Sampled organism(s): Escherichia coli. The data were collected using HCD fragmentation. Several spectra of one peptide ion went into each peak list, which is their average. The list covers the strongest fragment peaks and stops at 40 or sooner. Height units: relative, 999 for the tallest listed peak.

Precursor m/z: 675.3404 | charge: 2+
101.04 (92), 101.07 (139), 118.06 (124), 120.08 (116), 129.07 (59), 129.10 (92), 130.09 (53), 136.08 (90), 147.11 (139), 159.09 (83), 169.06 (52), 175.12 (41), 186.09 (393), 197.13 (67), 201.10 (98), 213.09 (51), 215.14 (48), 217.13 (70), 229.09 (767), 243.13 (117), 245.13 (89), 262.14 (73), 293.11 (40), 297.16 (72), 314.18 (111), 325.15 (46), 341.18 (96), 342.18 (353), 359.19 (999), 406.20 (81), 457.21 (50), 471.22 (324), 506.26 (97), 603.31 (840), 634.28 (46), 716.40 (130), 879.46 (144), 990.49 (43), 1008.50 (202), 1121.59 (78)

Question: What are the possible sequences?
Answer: (carb)-GQIEYIPFPDK
P(correct): 99%
Could also be: none found

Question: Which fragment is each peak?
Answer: 359.19 y3, 603.31 y5, 229.09 b2, 342.18 b3, 471.22 b4, 1008.50 y8, 879.46 y7, 101.07 immonium Q, 147.11 y1, 716.40 y6, 243.13 int IE, 120.08 immonium F, 314.18 a3, 201.10 a2, 506.26 y4, 341.18 y3-H2O, 129.10 y1-H2O, 101.04 b1, 136.08 immonium Y, 245.13 int PF, 406.20 int IEY, 1121.59 y9, 262.14 y2, 217.13 int PF-CO, 130.09 y1-NH3, 213.09 int PD, 457.21 int PFPD, 215.14 int IE-CO, 325.15 b3-NH3, 634.28 b5, 990.49 y8-H2O, 293.11 int EY

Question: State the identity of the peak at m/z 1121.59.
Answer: It is y9 at m/z 1121.59: the last 9 residues (IEYIPFPDK), charge 1+.

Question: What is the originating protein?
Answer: ADP-L-glycero-D-manno-heptose-6-epimerase (hldD, P67910), residues 257 to 267.